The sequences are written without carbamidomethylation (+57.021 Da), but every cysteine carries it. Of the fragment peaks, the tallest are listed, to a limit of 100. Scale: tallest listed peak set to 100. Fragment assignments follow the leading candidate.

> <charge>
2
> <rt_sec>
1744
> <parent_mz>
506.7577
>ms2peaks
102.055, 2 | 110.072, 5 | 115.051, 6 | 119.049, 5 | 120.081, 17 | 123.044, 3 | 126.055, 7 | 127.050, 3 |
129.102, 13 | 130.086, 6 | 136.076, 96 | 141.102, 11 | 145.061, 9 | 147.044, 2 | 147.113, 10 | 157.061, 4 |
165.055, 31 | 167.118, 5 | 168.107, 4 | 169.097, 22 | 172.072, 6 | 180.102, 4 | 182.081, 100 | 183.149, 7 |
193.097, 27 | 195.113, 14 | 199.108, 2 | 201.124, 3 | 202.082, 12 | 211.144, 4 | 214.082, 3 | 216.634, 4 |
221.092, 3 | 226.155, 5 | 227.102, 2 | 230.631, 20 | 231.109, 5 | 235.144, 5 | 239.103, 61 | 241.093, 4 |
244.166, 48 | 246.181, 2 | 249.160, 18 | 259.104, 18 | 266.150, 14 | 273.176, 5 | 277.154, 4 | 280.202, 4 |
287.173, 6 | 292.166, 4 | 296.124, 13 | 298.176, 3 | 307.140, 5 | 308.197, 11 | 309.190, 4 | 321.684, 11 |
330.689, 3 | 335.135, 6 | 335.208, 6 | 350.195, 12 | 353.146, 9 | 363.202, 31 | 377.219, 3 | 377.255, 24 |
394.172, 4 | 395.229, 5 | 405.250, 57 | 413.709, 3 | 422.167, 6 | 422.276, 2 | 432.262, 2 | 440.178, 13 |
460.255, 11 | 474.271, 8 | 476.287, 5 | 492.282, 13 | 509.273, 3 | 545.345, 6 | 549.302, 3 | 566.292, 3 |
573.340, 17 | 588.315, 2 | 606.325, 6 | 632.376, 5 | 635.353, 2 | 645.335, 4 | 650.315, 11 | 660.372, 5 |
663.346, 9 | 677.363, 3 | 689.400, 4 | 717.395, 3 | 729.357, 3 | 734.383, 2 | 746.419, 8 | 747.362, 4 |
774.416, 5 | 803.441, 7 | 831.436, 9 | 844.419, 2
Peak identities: 115.051 = int GG, 127.050 = int SG-H2O, 136.076 = imm Y, 141.102 = a2, 145.061 = int SG, 167.118 = int PP-CO, 169.097 = b2, 172.072 = int GGG, 182.081 = y1, 183.149 = int PI-CO, 195.113 = int PP, 201.124 = int IS, 202.082 = int SGG, 211.144 = int PI, 221.092 = y2-H2O, 239.103 = y2, 259.104 = int SGGG, 266.150 = b3, 292.166 = int PPP, 296.124 = y3, 298.176 = int PIS, 308.197 = int PPI, 335.135 = y4-H2O, 335.208 = a4, 353.146 = y4, 363.202 = b4, 395.229 = int PPIS, 405.250 = int PPPI, 422.167 = y5-H2O, 432.262 = a5, 440.178 = y5, 460.255 = b5, 492.282 = int PPPIS, 509.273 = int PPISGG, 545.345 = a6, 549.302 = int PPPISG, 573.340 = b6, 632.376 = a7, 650.315 = y7, 660.372 = b7, 689.400 = a8, 717.395 = b8, 729.357 = y8-H2O, 746.419 = a9, 747.362 = y8, 774.416 = b9, 803.441 = a10, 831.436 = b10, 844.419 = y9
Hits:
* PAPPPISGGGY, 0.99
PTMs: none
Molecular formula: C47H69N11O14
Bond coverage: 9 of 10
Protein match: Fibrinogen beta chain (FGB, P02675)
Position in protein: 61-71
Organism: Homo sapiens
Measured neutral mass: 1011.501 Da
Order not fixed by the main ion series: P1-A2

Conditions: Organism: Homo sapiens. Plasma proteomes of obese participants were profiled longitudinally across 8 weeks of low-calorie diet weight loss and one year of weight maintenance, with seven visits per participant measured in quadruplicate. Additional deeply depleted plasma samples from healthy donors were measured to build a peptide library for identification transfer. Sample conditions: material: blood plasma; clinical group: obesity; extract: undepleted plasma digest. MS2 fragmentation method: HCD.